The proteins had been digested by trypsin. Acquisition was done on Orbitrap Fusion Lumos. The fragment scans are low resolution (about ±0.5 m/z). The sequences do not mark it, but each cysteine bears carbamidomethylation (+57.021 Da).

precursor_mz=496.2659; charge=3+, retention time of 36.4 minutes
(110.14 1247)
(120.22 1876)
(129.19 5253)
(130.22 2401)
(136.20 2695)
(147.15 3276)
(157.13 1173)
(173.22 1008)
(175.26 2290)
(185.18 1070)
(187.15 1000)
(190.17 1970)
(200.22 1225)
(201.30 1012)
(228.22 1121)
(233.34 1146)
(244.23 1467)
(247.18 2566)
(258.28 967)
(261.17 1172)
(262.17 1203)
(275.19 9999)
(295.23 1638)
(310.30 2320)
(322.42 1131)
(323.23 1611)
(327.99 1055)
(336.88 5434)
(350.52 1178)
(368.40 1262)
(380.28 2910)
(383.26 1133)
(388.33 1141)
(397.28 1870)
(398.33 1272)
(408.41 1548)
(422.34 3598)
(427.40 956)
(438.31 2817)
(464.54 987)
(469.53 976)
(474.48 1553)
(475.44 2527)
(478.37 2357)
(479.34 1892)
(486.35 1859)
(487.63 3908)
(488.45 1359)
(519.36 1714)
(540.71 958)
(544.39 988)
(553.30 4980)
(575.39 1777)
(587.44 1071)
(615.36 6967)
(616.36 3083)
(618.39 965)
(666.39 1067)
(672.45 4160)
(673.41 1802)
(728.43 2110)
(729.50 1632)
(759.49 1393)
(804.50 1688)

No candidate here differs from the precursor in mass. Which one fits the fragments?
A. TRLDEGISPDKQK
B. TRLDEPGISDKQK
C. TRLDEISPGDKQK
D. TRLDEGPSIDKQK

C, peptide TRLDEISPGDKQK.

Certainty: almost certain, 99%
Explained peaks: 147.15 -> y1, 275.19 -> y2, 575.39 -> y5, 672.45 -> y6, 336.88 -> y6(2+), 759.49 -> y7, 380.28 -> y7(2+), 486.35 -> b4, 728.43 -> b6, 408.41 -> b7(2+), 129.19 -> y1-H2O, 615.36 -> b5 or y11(2+), 673.41 -> y6+i